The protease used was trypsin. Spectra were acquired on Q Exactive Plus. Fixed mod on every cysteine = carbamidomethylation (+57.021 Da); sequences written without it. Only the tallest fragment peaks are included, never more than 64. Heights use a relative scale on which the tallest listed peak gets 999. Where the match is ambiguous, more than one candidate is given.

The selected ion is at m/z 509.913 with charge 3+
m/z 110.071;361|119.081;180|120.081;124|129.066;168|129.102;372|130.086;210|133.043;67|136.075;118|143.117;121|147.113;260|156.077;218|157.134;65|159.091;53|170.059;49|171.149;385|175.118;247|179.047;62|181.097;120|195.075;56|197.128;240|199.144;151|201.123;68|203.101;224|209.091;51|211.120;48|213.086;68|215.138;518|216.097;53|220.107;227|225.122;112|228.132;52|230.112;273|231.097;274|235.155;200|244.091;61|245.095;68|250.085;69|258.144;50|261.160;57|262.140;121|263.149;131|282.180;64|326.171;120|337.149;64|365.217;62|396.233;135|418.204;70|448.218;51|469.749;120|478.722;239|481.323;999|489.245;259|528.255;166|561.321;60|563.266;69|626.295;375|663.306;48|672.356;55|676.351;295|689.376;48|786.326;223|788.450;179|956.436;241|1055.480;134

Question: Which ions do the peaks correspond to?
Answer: 175.118 is y1 +R, 418.204 is y3 +QD, 489.245 is y4 +A, 626.295 is y5 +H, 786.326 is y6 +C, 956.436 is y8 +GL, 478.722 is y8 2+, 528.255 is y9 2+ +V, 225.122 is b2-H2O, 326.171 is b3-H2O, 215.138 is a2, 110.071 is H immonium, 133.043 is C(cam) immonium

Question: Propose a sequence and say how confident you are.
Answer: EITEVGLCHAQDR
Est. probability: 0.99
Alternative assignments: nothing close

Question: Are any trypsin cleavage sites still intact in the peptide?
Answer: No missed cleavages.